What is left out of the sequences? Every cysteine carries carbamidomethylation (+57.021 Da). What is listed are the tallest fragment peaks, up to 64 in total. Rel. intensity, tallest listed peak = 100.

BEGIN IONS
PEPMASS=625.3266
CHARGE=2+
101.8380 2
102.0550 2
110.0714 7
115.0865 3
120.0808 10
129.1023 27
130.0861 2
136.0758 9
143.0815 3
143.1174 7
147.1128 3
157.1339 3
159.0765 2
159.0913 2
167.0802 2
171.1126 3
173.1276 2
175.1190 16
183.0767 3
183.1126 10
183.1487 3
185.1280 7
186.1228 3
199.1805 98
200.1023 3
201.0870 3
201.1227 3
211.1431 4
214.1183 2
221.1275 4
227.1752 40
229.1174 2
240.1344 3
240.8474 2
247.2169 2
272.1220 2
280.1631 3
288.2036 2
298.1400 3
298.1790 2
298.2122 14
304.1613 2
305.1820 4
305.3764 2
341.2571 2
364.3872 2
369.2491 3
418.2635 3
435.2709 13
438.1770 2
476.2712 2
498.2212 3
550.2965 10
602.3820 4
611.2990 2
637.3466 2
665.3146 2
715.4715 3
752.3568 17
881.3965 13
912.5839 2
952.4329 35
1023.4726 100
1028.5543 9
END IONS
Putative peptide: IIAAESDDFLR (99%)
PTMs: none
Molecular formula: C55H88N14O19
Calculated monoisotopic mass: 1248.6350 Da
Precursor mass error: +2.9 ppm
Intensity explained: 71%
Cleavages seen: 8 of 10
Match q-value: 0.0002
Peak labels: 102.0550 is Imm-E | 115.0865 is AA-CO internal | 120.0808 is Imm-F | 143.0815 is AA internal | 157.1339 is IA-CO internal | 175.1190 is y1 | 183.0767 is AE-H2O internal | 185.1280 is IA internal | 199.1805 is a2 | 201.0870 is AE internal | 227.1752 is b2 | 272.1220 is AAE internal | 288.2036 is y2 | 298.2122 is b3 | 341.2571 is a4 | 369.2491 is b4 | 435.2709 is y3 | 550.2965 is y4 | 752.3568 is y6 | 881.3965 is y7 | 952.4329 is y8 | 1023.4726 is y9

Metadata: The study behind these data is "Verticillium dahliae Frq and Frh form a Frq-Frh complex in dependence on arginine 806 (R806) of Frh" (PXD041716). This sample is of Verticillium dahliae JR2 origin. The peptides come from proteins digested with trypsin. Spectra from Q Exactive HF. Peaks come from MaxQuant's processed lists, in which most multiply charged fragments are given as 1+.